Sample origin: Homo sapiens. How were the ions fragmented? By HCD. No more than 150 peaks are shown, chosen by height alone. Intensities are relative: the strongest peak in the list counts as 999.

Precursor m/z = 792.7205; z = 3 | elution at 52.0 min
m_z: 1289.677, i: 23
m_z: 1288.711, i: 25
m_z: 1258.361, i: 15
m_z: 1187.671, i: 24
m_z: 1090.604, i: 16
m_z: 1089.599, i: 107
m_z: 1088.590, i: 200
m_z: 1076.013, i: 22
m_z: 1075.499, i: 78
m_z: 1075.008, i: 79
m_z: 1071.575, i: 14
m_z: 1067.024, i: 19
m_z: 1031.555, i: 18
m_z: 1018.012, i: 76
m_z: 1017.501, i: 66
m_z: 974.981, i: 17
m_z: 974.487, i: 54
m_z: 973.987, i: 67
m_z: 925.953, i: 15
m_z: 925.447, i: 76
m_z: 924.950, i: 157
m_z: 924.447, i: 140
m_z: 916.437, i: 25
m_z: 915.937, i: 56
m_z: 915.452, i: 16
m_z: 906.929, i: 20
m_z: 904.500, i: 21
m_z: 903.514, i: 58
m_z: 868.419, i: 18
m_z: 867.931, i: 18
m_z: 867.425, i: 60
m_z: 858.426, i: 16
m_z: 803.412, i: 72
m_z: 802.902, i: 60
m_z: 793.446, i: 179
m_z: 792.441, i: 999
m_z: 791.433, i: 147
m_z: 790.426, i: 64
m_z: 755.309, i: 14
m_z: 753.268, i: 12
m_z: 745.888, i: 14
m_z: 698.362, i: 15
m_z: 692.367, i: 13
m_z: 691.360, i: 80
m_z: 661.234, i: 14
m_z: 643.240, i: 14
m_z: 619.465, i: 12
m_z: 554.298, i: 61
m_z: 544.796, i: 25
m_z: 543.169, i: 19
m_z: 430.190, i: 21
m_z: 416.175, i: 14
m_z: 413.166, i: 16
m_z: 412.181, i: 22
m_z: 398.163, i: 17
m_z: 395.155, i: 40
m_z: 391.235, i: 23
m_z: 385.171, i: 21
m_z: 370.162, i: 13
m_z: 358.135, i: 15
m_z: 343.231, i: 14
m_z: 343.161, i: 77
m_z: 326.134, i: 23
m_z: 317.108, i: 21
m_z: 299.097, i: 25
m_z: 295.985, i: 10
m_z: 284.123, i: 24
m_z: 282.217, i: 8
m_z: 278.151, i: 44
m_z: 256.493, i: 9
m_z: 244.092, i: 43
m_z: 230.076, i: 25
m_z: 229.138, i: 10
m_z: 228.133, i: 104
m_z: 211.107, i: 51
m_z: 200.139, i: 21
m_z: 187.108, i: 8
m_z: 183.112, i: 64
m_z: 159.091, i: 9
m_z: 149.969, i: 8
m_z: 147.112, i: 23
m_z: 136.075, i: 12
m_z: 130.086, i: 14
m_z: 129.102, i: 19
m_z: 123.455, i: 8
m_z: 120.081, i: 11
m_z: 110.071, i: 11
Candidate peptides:
1) LNDSVNENSDTVGQIVHYIMK (very strong)
Modifications: none | Error: -1.3 ppm | Intensity explained: 53% | Protein match: RELT-like protein 1 (RELL1, Q8IUW5) | Location: 106-126 | Neutral mass: 2375.140 Da | Stretches of unproven order: L1-N2, S9-D10
Fragment ions:
H immonium: 110.071
y(1)-H2O: 129.102
y(1)-NH3: 130.086
Y immonium: 136.075
y(1): 147.112
int(SV): 187.108
a(2): 200.139
b(2)-NH3: 211.107
b(2): 228.133
b(2)+i: 229.138
int(ND): 230.076
int(NE): 244.092
y(2): 278.151
int(NDS-H2O): 299.097
int(NDS): 317.108
b(3)-NH3: 326.134
b(3): 343.161
int(NEN): 358.135
y(3): 391.235
b(4)-H2O: 412.181
b(4)-NH3: 413.166
int(NDSV): 416.175
b(4): 430.190
y(9)^2: 544.796
y(4): 554.298
y(5): 691.360
y(5)+i: 692.367
y(13)^2: 745.888
b(7)-NH3: 755.309
y(6): 790.426
y(14)^2: 802.902
y(15)-H2O^2: 858.426
y(15)^2: 867.425
y(15)^2+i: 867.931
y(7): 903.514
y(16)-H2O^2: 915.452
y(16)-NH3^2: 915.937
y(16)-NH3^2+i: 916.437
y(16)^2: 924.447
y(16)^2+i: 924.950
y(16)^2+2i: 925.447
y(16)^2+3i: 925.953
y(17)^2: 973.987
y(17)^2+i: 974.487
y(17)^2+2i: 974.981
y(18)^2: 1017.501
y(8): 1031.555
y(9)-NH3: 1071.575
y(19)^2: 1075.008
y(9): 1088.590
y(9)+i: 1089.599
y(9)+2i: 1090.604
y(10): 1187.671
y(11): 1288.711